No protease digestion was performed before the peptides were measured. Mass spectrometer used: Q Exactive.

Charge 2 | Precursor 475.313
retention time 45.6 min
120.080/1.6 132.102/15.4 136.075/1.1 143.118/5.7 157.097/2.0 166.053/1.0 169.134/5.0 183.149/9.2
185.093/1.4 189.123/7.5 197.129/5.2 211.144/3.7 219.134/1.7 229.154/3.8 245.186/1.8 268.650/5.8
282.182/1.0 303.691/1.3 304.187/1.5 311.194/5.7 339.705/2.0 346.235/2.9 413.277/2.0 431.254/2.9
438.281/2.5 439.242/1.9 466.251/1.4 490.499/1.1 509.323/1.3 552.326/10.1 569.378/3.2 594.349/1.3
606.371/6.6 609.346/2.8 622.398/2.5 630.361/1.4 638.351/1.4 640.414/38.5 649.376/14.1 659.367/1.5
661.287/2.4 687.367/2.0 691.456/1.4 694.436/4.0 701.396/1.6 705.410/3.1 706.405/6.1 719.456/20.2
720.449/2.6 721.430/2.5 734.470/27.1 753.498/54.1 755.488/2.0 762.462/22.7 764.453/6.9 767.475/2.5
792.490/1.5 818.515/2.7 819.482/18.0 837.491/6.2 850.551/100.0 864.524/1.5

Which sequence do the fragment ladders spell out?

Precursor m/z = 475.313, charge = 2+, neutral mass = 948.611 Da.

y series from the C-terminal end, starting value H2O + H+ (19.018):
y1 132.102: +113.084 = L/I
y2 245.186: +113.084 = L/I
y4 413.277: +168.091 = a mass that would fit A + P
y5 569.378: +156.101 = R
y6 640.414: +71.036 = A
y7 753.498: +113.084 = L/I
y8 850.551: +97.053 = P
Subtracting the last y ion from MH+: 99.07 = V

Reading, N- to C-terminus: VPLAR<168.091>LL (unresolved stretches are given as masses). Read L as L or I.

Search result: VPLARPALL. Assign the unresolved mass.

PA accounts for the 168.091 gap (calc. 168.090).
The whole peptide comes to 948.612 Da, against 948.611 measured.

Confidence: fairly confident
Other contenders: VPLAAPRLL - doubtful
Peak assignments (best match): 132.102 = y1, 169.134 = a2, 197.129 = b2, 245.186 = y2, 282.182 = internal-PLA, 413.277 = y4, 569.378 = y5, 606.371 = internal-PLARPA, 640.414 = y6, 753.498 = y7, 850.551 = y8
Probably mixed in: LPRAGGPLGL, charge 2, m/z 475.79; its peaks: 189.123 = y2, 211.144 = b2, 438.281 = b4, 552.326 = b6, 649.376 = b7, 762.462 = b8, 819.482 = b9, 837.491 = y9